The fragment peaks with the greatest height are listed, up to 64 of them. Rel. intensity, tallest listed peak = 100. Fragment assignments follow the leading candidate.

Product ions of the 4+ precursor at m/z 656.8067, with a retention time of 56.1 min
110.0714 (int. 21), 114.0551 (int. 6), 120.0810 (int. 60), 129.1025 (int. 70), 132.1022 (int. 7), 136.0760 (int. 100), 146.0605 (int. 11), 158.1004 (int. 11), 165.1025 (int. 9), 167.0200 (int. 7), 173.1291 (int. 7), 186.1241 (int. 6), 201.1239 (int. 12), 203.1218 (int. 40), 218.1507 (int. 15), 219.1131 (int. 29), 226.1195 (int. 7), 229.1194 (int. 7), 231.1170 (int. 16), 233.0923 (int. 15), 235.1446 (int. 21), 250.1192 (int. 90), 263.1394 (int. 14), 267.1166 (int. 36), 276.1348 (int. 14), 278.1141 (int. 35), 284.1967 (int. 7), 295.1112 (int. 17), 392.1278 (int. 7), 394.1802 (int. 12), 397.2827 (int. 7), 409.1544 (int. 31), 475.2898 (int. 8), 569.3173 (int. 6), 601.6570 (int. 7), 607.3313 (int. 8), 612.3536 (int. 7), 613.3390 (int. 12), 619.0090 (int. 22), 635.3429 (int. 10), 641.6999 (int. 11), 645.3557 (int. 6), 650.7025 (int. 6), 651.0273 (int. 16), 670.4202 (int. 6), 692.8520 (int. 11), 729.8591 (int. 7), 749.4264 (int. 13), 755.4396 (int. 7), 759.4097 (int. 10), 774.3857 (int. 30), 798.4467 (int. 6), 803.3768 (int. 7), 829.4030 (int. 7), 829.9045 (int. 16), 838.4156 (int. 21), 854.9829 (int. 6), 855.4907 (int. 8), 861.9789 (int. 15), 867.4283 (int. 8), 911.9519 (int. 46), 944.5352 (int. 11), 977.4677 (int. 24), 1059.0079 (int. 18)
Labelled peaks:
218.1507 y2 +KA
475.2898 y5 +GTV
612.3536 y6 +H
759.4097 y7 +F
944.5352 y9 +GK
635.3429 y12++ +STH
692.8520 y13++ +D
774.3857 y14++ +Y
838.4156 y15++ +Q
911.9519 y16++ +F
977.4677 y17++ +M
1059.0079 y18++ +Y
278.1141 b2 +NY
409.1544 b3 +M
201.1239 y2-NH3
829.4030 y15-H2O++
829.9045 y15-NH3++
392.1278 b3-NH3
250.1192 a2
186.1241 int GK
203.1218 int MV-CO
231.1170 int MV
235.1446 int VY-CO
263.1394 int VY
267.1166 int YM-CO
276.1348 int FQ
295.1112 int YM
394.1802 int YMV
110.0714 immonium H
120.0810 immonium F
136.0760 immonium Y
Proposed peptide: NYMVYMFQYDSTHGKFHGTVKA
Match probability: 99%
Competing matches: none
Modifications: none
Molecular formula: C120H170N30O33S2
Calculated monoisotopic mass: 2623.1988 Da
Precursor mass error: -0.4 ppm
Cleavages seen: 14 of 21
From protein: Glyceraldehyde-3-phosphate dehydrogenase (GAPDH, P04406)
Organism: Homo sapiens
Measured neutral mass: 2623.198 Da
Order taken from the database: N1-Y2, S11-H13, G14-K15, G18-V20, K21-A22

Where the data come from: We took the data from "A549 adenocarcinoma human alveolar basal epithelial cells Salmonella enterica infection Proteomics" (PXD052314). Species listed for the study: Escherichia coli and Homo sapiens. The study asks whether proteasome-derived peptides act as antimicrobial defense peptides and how proteasome composition changes during bacterial infection. A549 lung epithelial cells were infected with Salmonella enterica for 1 or 4 hours in triplicate and analysed by whole-cell shotgun proteomics, peptidomics of proteasome-derived peptides (MAPP) and proteasome pull-down proteomics. Experimental condition: strain: A549; material: cells. No protease was used to prepare these peptides. Recorded with HCD fragmentation (instrument: Orbitrap Exploris 480).